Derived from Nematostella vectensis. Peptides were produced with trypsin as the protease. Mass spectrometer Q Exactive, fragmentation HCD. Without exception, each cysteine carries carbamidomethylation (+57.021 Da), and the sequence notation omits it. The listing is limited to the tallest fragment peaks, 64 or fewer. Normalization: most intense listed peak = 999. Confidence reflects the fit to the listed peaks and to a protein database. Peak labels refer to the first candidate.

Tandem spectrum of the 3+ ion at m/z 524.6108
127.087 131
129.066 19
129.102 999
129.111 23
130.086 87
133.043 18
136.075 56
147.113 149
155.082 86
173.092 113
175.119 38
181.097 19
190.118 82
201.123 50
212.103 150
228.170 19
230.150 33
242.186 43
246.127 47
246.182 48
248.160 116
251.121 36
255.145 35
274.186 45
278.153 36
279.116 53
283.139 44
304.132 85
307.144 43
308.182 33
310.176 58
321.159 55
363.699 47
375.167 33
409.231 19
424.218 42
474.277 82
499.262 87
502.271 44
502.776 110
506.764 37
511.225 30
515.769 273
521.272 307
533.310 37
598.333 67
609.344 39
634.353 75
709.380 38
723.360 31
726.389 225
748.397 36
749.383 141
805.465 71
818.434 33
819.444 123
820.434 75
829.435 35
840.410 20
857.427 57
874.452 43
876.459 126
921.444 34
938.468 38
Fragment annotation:
- y1 +K, 147.113
- y2 +Y, 310.176
- y3 +N, 424.218
- y4 +P, 521.272
- y5 +L, 634.353
- y6 +D, 749.383
- b2 +IK, 242.186
- b10, 938.468
- y1-H2O, 129.102
- y1-NH3, 130.086
- b10-NH3, 921.444
- int. PNA, 283.139
- int. PNY, 375.167
- int. PNAGNG, 511.225
- imm Y, 136.075
Candidate peptides: {"IKPNAGNGADLPNYK": "99%"}
Modifications: none; Chemical formula: C69H110N20O22; Monoisotopic mass: 1570.8104 Da; Precursor error: +0.1 ppm; Bonds covered: 7 of 14; Order not fixed by the main ion series: I1-K2, P3-A9